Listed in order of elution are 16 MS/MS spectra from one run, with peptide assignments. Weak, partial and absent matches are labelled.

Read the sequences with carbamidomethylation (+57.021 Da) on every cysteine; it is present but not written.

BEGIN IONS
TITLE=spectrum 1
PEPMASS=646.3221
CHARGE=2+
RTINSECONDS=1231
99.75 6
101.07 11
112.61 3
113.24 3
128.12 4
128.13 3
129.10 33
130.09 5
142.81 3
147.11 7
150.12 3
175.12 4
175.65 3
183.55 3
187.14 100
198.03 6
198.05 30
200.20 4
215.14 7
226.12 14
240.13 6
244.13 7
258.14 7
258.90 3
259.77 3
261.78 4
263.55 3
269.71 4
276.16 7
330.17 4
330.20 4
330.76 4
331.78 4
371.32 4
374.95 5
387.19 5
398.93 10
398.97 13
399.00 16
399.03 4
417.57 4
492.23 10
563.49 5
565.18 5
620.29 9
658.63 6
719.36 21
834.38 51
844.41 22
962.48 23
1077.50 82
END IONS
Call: TIDKDVQSEEK
Estimated confidence: almost certain, 99%
Alternative assignments: none in contention
Fragment annotation: imm. Q at 101.07, y1-18 at 129.10, y1-17 at 130.09, y1 at 147.11, a2 at 187.14, b2 at 215.14, int(DK) at 244.13, y2-18 at 258.14, y2 at 276.16, b3 at 330.17, y3-18 at 387.19, y4 at 492.23, y5 at 620.29, y6 at 719.36, y7 at 834.38, y8 at 962.48, y9 at 1077.50

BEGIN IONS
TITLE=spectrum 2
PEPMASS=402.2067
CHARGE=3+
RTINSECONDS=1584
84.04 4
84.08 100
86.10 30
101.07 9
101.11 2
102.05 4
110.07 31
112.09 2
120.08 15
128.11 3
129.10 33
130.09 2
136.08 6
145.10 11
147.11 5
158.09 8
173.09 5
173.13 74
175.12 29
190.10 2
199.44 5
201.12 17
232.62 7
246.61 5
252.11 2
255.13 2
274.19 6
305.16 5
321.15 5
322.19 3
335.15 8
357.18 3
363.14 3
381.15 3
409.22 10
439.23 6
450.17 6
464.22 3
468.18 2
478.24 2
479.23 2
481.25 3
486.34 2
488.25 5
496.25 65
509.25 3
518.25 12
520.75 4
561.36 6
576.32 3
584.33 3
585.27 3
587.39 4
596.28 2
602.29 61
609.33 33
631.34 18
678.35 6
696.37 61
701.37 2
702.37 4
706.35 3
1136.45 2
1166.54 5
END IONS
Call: KEGGHSLSSFR
Estimated confidence: almost certain, 99%
Alternative assignments: none in contention
Fragment annotation: imm. E-18 at 84.04, imm. K-17 at 84.08, imm. L/I at 86.10, a1 at 101.11, imm. E at 102.05, imm. H at 110.07, imm. R-17 at 112.09, imm. F at 120.08, y1-17 at 158.09, y1 at 175.12, b5-17(2+) at 246.61, int(GGH) at 252.11, b5(2+) at 255.13, y2-17 at 305.16, y2 at 322.19, int(EGGH) at 381.15, y3 at 409.22, y4-18 at 478.24, y4-17 at 479.23, a5 at 481.25, y4 at 496.25, b5 at 509.25, b6 at 596.28, y5 at 609.33, y6-18 at 678.35, y6 at 696.37

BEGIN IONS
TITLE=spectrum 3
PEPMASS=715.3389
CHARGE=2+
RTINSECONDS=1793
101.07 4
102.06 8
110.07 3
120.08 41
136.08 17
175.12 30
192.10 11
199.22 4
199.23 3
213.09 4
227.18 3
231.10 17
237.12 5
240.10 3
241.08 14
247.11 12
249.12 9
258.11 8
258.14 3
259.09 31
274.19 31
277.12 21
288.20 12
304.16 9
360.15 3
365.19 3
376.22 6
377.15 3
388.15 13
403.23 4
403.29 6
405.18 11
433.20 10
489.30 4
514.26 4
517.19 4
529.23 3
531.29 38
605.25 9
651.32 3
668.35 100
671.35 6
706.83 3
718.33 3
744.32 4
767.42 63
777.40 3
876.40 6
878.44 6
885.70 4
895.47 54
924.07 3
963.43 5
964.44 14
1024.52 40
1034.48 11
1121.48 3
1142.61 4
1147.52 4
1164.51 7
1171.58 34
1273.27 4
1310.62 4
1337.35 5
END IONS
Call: EEFEQVHQEVR
Estimated confidence: almost certain, 99%
Alternative assignments: none in contention
Fragment annotation: imm. Q at 101.07, a1 at 102.06, imm. H at 110.07, imm. F at 120.08, y1 at 175.12, a2 at 231.10, int(EQ-18) at 240.10, b2-18 at 241.08, int(EF-28) at 249.12, int(EQ) at 258.11, b2 at 259.09, y2 at 274.19, int(EF) at 277.12, int(QVH) at 365.19, b3-18 at 388.15, y3 at 403.23, int(FEQ) at 405.18, y4-17 at 514.26, b4-18 at 517.19, y4 at 531.29, y5-17 at 651.32, y5 at 668.35, b6-18 at 744.32, y6 at 767.42, y7-17 at 878.44, y7 at 895.47, y8 at 1024.52, y9 at 1171.58

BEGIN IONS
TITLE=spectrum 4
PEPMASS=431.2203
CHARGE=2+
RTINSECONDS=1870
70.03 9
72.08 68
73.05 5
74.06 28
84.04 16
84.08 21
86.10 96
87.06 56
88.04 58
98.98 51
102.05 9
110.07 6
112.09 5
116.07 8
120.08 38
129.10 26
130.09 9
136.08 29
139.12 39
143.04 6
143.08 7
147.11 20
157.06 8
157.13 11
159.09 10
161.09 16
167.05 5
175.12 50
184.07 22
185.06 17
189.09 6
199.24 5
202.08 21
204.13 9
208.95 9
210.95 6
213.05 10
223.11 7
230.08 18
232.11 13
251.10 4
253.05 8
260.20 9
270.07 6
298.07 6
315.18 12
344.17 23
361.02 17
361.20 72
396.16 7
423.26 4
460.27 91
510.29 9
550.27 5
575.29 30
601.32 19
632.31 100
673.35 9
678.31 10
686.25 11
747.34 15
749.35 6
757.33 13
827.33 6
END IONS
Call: TSYSYLK
Estimated confidence: almost certain, 99%
Alternative assignments: none in contention
Fragment annotation: a1 at 74.06, imm. K-17 at 84.08, imm. L/I at 86.10, y1-18 at 129.10, y1-17 at 130.09, imm. Y at 136.08, y1 at 147.11, a2 at 161.09, b2 at 189.09, y2 at 260.20, y3 at 423.26, y4 at 510.29, y5 at 673.35
Further peaks fit a co-eluting peptide: NDGDVWR [z=2] - y1 at 175.12, b2 at 230.08, y2 at 361.20, y3 at 460.27, y4 at 575.29, y5 at 632.31, y6 at 747.34

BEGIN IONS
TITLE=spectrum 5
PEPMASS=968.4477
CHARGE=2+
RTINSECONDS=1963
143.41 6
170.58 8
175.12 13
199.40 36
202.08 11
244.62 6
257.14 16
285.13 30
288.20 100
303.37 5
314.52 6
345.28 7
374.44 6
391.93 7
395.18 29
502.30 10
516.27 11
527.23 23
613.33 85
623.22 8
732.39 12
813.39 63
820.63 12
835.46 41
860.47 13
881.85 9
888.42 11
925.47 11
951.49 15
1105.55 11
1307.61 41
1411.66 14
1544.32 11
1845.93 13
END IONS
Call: SNNSNLSDEDKTEVDLR
Estimated confidence: highly likely, 90%
Alternative assignments: none in contention
Fragment annotation: y1 at 175.12, b2 at 202.08, y2 at 288.20, y4 at 502.30, y5-18 at 613.33, y6 at 732.39, y7 at 860.47

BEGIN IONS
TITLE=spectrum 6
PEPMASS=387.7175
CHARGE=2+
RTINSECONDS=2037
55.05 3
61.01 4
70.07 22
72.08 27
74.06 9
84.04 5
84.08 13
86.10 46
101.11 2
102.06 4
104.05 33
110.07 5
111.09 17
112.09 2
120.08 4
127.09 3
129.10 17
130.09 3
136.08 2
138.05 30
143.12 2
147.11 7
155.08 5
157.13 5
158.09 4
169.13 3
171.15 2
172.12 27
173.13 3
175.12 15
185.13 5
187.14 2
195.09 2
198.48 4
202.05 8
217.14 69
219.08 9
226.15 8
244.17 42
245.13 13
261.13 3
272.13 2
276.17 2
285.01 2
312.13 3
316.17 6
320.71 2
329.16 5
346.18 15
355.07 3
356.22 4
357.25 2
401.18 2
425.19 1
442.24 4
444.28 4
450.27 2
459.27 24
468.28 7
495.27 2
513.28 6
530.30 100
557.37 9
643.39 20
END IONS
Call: MLALGNR
Estimated confidence: almost certain, 99%
Alternative assignments: none in contention
Fragment annotation: imm. L/I at 86.10, imm. M at 104.05, imm. R-17 at 112.09, int(LA-28) at 157.13, y1-17 at 158.09, y1 at 175.12, int(LA) at 185.13, a2 at 217.14, b2 at 245.13, y2-17 at 272.13, b3 at 316.17, y3-17 at 329.16, y3 at 346.18, y4-17 at 442.24, y4 at 459.27, y5-17 at 513.28, y5 at 530.30, y6 at 643.39

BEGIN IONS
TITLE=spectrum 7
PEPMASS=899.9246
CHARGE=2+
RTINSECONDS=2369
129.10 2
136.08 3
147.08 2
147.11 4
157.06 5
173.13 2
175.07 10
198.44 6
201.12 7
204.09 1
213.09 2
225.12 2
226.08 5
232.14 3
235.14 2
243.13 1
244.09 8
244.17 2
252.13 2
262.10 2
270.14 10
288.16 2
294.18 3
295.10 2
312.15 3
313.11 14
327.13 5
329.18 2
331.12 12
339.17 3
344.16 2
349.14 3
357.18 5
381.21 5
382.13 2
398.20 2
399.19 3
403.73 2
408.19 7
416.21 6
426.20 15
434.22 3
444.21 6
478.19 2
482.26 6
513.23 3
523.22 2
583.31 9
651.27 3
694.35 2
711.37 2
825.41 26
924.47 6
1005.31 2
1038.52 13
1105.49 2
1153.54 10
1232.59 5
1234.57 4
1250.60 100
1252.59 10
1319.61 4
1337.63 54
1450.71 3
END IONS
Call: SSSSLSPDNVNQTTSFK
Estimated confidence: almost certain, 99%
Alternative assignments: none in contention
Fragment annotation: y1-18 at 129.10, a2 at 147.08, y1 at 147.11, b2-18 at 157.06, int(SL-28) at 173.13, b2 at 175.07, int(SL) at 201.12, int(PD) at 213.09, b3-18 at 244.09, b3 at 262.10, int(SSL-18) at 270.14, int(SSL) at 288.16, y2 at 294.18, int(PDN) at 327.13, b4-18 at 331.12, int(NQT) at 344.16, b4 at 349.14, y3 at 381.21, int(PDNV) at 426.20, b5-18 at 444.21, y4 at 482.26, y5 at 583.31, y6-17 at 694.35, y6 at 711.37, y7 at 825.41, y8 at 924.47, y9 at 1038.52, y10 at 1153.54, y11-18 at 1232.59, y11 at 1250.60, y12-18 at 1319.61, y12 at 1337.63, y13 at 1450.71

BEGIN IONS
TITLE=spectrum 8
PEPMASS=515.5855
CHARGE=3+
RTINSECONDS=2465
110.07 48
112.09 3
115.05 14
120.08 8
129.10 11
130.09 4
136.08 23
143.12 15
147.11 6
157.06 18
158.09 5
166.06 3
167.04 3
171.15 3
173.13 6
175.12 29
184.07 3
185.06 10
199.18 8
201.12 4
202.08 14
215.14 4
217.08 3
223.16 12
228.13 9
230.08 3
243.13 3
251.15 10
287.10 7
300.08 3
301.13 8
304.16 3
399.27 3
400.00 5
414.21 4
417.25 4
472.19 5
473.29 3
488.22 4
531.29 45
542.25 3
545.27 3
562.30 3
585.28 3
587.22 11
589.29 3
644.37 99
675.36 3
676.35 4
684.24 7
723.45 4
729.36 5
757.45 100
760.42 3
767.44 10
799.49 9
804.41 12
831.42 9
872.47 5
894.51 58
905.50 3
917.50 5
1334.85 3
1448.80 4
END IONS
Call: SNDGNYHIINIER
Estimated confidence: almost certain, 99%
Alternative assignments: none in contention
Fragment annotation: imm. H at 110.07, imm. R-17 at 112.09, imm. Y at 136.08, y1-17 at 158.09, y1 at 175.12, b2-18 at 184.07, b2-17 at 185.06, b2 at 202.08, int(IE-28) at 215.14, int(HI-28) at 223.16, int(IN) at 228.13, int(ND) at 230.08, int(IE) at 243.13, int(HI) at 251.15, int(NDG) at 287.10, b3-17 at 300.08, int(YH) at 301.13, y2 at 304.16, int(YHI) at 414.21, y3 at 417.25, int(GNYH) at 472.19, y4 at 531.29, y5 at 644.37, y12(2+) at 729.36, y6 at 757.45, y7 at 894.51

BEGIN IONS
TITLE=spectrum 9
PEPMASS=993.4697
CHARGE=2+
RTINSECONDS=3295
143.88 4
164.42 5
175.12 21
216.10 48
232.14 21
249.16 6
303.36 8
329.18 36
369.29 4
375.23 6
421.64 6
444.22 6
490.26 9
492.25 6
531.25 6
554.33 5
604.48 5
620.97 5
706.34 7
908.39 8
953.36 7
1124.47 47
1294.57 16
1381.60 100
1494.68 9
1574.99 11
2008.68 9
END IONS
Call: TNLYISGLSESDTDDTVR
Estimated confidence: almost certain, 99%
Alternative assignments: none in contention
Fragment annotation: y1 at 175.12, b2 at 216.10, b3 at 329.18, y3 at 375.23, y4 at 490.26, b4 at 492.25, y6 at 706.34, y8 at 908.39, y10 at 1124.47, y12 at 1294.57, y13 at 1381.60, y14 at 1494.68

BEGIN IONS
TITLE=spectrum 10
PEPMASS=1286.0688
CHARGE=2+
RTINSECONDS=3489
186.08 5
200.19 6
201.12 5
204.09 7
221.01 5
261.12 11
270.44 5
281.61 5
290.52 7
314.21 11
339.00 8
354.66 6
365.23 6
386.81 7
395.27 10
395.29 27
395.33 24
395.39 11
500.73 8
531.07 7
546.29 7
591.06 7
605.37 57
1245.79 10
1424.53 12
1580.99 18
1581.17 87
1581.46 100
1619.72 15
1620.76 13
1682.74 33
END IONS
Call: SLLATDCQPCDM[Oxidation]CGNNLPYVVK
Estimated confidence: about even, 60%
Alternative assignments: none in contention
Fragment annotation: b2 at 201.12, b3 at 314.21, y5 at 605.37, y14 at 1682.74

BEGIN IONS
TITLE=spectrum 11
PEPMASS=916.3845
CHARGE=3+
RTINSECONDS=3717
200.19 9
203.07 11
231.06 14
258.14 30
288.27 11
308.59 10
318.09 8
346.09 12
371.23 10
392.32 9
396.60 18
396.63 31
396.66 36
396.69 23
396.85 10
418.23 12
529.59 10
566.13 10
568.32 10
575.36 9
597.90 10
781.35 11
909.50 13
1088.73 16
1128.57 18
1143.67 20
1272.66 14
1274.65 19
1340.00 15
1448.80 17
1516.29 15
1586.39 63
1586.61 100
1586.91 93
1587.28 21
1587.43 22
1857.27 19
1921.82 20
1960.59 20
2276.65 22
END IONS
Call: [Gln->pyro-Glu]-QTSDDDDDDEQIDPIRPDFEAAEK
Estimated confidence: about even, 60%
Alternative assignments: none in contention
Fragment annotation: y2-18 at 258.14, y4 at 418.23, y11 at 1272.66

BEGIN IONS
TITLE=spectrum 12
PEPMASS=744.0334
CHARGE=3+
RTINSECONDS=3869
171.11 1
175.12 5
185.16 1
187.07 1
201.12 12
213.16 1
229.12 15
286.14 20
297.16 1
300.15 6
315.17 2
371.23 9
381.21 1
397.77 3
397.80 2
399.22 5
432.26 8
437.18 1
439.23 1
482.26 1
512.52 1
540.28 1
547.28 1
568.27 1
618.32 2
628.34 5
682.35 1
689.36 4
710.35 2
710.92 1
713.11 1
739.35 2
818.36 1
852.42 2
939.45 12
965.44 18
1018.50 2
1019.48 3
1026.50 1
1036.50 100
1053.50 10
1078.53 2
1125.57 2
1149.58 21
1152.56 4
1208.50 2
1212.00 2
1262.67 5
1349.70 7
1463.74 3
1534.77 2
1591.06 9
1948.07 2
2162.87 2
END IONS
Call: [Gln->pyro-Glu]-QVDRDLTQNVLPECVAAYR
Estimated confidence: highly likely, 90%
Alternative assignments: none in contention
Fragment annotation: y1 at 175.12, b10-17(2+) at 568.27, a6 at 682.35, b6 at 710.35, y6 at 739.35, b8 at 939.45, y8 at 965.44, b18-18(2+) at 1019.48, b9 at 1053.50, y9 at 1078.53, b10 at 1152.56
Further peaks fit a co-eluting peptide: VEGIVEAANSLLPSYAADKER [z=3] - b2 at 229.12, b3 at 286.14, b4 at 399.22, y3 at 432.26, y4 at 547.28, y5 at 618.32, y6 at 689.36, y7 at 852.42, y9 at 1036.50, y10 at 1149.58, y11 at 1262.67, y12 at 1349.70, y13 at 1463.74, y14 at 1534.77

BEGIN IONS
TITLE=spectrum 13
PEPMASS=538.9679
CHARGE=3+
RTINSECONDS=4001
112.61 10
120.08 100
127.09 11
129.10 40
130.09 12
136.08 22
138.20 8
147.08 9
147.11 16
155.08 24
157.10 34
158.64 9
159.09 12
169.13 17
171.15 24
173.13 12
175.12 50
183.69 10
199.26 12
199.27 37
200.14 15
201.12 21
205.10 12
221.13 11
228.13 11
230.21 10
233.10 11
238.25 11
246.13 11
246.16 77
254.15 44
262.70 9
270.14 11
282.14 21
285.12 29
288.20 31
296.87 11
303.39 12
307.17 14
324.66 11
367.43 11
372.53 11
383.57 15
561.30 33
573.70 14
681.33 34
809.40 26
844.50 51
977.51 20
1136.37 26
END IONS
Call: GPVLASLPATFTVDAR
Estimated confidence: highly likely, 90%
Alternative assignments: none in contention
Fragment annotation: imm. F at 120.08, a2 at 127.09, b2 at 155.08, y1 at 175.12, y2 at 246.16, b3 at 254.15, int(PAT) at 270.14, y5 at 561.30, y9 at 977.51

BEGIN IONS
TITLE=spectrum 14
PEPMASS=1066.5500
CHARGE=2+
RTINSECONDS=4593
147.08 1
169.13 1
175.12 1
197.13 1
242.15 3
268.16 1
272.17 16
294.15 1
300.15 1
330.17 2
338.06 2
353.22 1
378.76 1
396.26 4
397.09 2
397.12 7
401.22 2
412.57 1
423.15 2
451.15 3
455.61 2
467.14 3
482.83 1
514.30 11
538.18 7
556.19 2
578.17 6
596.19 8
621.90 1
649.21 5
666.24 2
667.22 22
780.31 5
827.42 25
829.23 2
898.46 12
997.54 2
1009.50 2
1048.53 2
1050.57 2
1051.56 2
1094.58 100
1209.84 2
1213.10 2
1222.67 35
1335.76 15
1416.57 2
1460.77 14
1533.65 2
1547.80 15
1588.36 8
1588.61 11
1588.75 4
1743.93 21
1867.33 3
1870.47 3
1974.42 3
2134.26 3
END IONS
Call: AGLM[Oxidation]PVSPEAIELLSNYGVR
Estimated confidence: highly likely, 90%
Alternative assignments: none in contention
Fragment annotation: y1 at 175.12, b3 at 242.15, y9 at 1050.57, y13 at 1460.77, y14 at 1547.80, y16 at 1743.93

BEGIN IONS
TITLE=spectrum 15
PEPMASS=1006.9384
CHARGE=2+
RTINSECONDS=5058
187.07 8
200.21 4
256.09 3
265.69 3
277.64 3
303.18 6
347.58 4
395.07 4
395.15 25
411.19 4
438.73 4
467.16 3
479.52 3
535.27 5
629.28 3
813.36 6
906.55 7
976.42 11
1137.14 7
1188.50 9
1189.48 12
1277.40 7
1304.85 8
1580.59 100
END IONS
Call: QIGESFVM[Oxidation]EYYDTMQR
Estimated confidence: highly likely, 90%
Alternative assignments: none in contention
Fragment annotation: y2 at 303.18, b4-17 at 411.19, y4 at 535.27, y6 at 813.36, y7 at 976.42, y9-64 at 1188.50

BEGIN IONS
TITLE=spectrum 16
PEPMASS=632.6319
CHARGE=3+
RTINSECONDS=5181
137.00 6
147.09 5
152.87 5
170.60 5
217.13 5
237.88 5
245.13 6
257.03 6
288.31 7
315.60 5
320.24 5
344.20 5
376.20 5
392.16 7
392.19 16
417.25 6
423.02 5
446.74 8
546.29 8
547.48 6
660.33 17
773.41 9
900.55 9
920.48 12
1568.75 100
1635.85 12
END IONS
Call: DDPFVSMSPFLNELER
Estimated confidence: highly likely, 90%
Alternative assignments: none in contention
Fragment annotation: int(PF-28) at 217.13, int(PF) at 245.13, int(PFV) at 344.20, y3 at 417.25, y4 at 546.29, y5 at 660.33, y6 at 773.41, y7 at 920.48

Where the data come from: The material is from Schistosoma mansoni. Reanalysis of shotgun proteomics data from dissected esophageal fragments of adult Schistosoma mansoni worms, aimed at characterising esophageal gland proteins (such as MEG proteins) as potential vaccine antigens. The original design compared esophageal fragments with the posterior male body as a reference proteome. The sample: material: esophageal fragment of adult worm; time: adult, 45 days after mouse infection. The digesting enzyme was trypsin. Tandem mass spectra were obtained on Q Exactive HF.